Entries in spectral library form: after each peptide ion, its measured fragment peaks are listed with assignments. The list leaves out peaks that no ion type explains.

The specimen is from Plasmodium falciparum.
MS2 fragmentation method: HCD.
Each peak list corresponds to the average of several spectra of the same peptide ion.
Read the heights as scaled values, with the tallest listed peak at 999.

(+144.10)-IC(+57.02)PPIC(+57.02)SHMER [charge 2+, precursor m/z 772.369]
(110.0711,73) [immonium H]
(145.1087,311) [cleaved tag]
(175.1187,91) [y1]
(258.1930,159) [b1]
(390.2297,152) [a2]
(418.2229,167) [b2]
(468.2268,115) [internal C(+57.02)PPI]
(515.2335,233) [y8^2]
(563.7600,999) [y9^2]
(634.7643,78) [y10-18^2]
(635.2666,85) [y10-17^2]
(659.2921,245) [y5]
(802.2939,81) [y6-17]
(819.3240,261) [y6]
(932.4022,75) [y7]
(1029.4519,376) [y8]
(1126.5122,455) [y9]
Match probability: 99%